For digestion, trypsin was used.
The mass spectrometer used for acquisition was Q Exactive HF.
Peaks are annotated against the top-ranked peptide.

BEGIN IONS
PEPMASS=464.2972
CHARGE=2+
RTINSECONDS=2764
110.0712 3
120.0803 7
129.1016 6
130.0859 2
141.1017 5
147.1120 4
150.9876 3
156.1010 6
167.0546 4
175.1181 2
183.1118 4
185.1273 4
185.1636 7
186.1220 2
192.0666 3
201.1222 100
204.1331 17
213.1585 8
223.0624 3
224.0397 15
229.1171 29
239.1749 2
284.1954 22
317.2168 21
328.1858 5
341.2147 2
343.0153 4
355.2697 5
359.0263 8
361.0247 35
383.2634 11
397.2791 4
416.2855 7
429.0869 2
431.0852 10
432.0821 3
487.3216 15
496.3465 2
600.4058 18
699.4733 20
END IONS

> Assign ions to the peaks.
147.1120 [y1 +K], 204.1331 [y2 +G], 317.2168 [y3 +I], 416.2855 [y4 +V], 487.3216 [y5 +A], 600.4058 [y6 +L], 699.4733 [y7 +V], 229.1171 [b2 +DI], 328.1858 [b3 +V], 129.1016 [y1-H2O], 130.0859 [y1-NH3], 186.1220 [y2-H2O], 201.1222 [a2], 185.1273 [int. LA], 185.1636 [int. IV-CO], 213.1585 [int. IV], 284.1954 [int. VLA], 341.2147 [int. AVIG], 383.2634 [int. VLAV], 397.2791 [int. IVLA]

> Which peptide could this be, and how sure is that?
DIVLAVIGK
Confidence: 0.99

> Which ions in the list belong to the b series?
b2 and b3.